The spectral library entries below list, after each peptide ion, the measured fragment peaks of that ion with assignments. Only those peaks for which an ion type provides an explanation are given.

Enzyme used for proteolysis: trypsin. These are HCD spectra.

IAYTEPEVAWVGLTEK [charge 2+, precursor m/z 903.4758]
129.10 13 y1-H2O
136.08 76 immonium Y
147.11 9 y1
157.13 13 a2
159.09 7 immonium W
185.13 26 b2
227.10 16 int(EP)
231.10 10 int(TE)
247.11 20 int(YT-H2O)
265.12 10 int(YT)
318.15 13 int(AYT-H2O)
326.17 18 int(PEV)
336.16 8 int(AYT)
348.19 9 b3
377.20 10 y3
397.21 17 int(PEVA)
431.23 11 b4-H2O
465.20 8 int(AYTE)
547.31 35 y5
583.29 11 int(PEVAW)
614.83 11 y11 2+
646.38 22 y6
682.36 9 int(PEVAWV)
832.46 25 y7
1002.56 13 y9
1131.61 8 y10
1228.66 100 y11
1357.70 10 y12
1458.75 12 y13
Match probability: 0.99

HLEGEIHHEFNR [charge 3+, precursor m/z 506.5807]
102.06 6 immonium E
110.07 86 immonium H
112.09 6 immonium R-NH3
120.08 8 immonium F
158.09 9 y1-NH3
175.12 100 y1
223.16 12 a2
251.15 10 b2
351.67 10 y5 2+
420.20 7 y6 2+
436.23 6 y3
565.27 11 y4
566.26 7 b5
702.33 19 y5
839.39 6 y6
Match probability: 0.99

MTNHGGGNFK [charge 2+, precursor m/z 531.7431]
104.05 44 immonium M
110.07 78 immonium H
120.08 100 immonium F
129.10 78 y1-H2O
130.09 49 y1-NH3
147.11 72 y1
205.10 29 a2
215.08 12 b2-H2O
233.10 15 b2
252.11 18 int(NH)
294.18 30 y2
358.68 59 y7 2+
407.19 16 y8-NH3 2+
415.70 24 y8 2+
457.71 21 y9-NH3 2+
466.22 22 y9 2+
522.27 18 y5
523.23 12 precursor-NH3 2+
579.29 92 y6
716.35 40 y7
769.30 46 b8
830.39 25 y8
931.44 13 y9
Match probability: 0.99

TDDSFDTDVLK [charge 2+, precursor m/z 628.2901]
120.08 36 immonium F
129.10 23 y1-H2O
130.09 16 y1-NH3
147.11 31 y1
189.09 85 a2
203.07 20 int(DS)
217.08 100 b2
231.06 16 int(DD)
260.20 38 y2
314.10 15 b3-H2O
316.15 14 int(TDV)
332.11 68 b3
359.27 23 y3
401.13 14 b4-H2O
431.18 23 int(DTDV)
474.29 15 y4
479.18 21 int(FDTD)
548.20 15 b5-H2O
566.21 19 b5
575.34 34 y5
663.23 13 b6-H2O
681.24 18 b6
690.37 58 y6
837.44 60 y7
924.47 43 y8
1039.50 73 y9
1154.52 25 y10
Match probability: 0.99

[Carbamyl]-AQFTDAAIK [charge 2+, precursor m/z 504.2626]
101.07 75 immonium Q
115.05 45 b1
120.08 38 immonium F
129.10 22 y1-H2O
130.09 27 y1-NH3
147.11 48 y1
215.11 7 a2
217.08 10 int(TD)
226.08 10 b2-NH3
243.11 31 b2
258.11 15 int(DAA)
260.20 31 y2
288.12 19 int(TDA)
331.23 22 y3
359.16 37 int(TDAA)
364.15 13 int(FTD)
402.27 33 y4
435.19 9 int(FTDA)
438.24 27 y8-H2O 2+
517.30 34 y5
618.35 65 y6
747.40 9 y7-H2O
765.42 100 y7
876.45 24 y8-NH3
Match probability: 0.85